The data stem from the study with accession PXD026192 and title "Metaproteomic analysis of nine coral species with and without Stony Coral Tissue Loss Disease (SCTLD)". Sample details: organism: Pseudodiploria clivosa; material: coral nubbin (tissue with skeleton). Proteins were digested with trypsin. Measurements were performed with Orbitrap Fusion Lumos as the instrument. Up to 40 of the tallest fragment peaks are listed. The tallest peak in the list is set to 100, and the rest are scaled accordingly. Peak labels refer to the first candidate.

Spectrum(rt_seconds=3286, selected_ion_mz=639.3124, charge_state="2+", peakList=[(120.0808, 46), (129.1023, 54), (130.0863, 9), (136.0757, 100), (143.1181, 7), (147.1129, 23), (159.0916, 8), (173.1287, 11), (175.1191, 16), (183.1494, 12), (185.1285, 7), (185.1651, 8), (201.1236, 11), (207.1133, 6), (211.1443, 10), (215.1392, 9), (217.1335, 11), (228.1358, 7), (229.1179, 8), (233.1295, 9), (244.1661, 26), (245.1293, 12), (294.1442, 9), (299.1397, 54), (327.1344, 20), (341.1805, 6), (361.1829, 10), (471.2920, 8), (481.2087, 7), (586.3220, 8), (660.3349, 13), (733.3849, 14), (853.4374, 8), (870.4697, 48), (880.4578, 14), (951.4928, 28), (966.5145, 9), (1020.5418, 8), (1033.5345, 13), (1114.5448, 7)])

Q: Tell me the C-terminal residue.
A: That is lysine (K).

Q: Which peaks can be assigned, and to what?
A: 120.0808 F immonium; 129.1023 y1-H2O+; 130.0863 y1-NH3+; 136.0757 Y immonium; 147.1129 y1+; 201.1236 int. DL-CO; 228.1358 int. LN; 229.1179 int. DL; 244.1661 y2+; 299.1397 a2+; 327.1344 b2+; 341.1805 y3-NH3+; 471.2920 y4+; 481.2087 int. AFFD; 586.3220 y5+; 733.3849 y6+; 880.4578 y7+; 951.4928 y8+

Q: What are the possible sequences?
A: YYAFFDLNPK
Conf.: confident, 99%

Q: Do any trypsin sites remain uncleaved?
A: None were missed.

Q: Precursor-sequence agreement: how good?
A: The calculated value is m/z 639.3137, and the resulting error is -2.0 ppm.

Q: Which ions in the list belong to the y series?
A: y1, y2, y4, y5, y6, y7 and y8.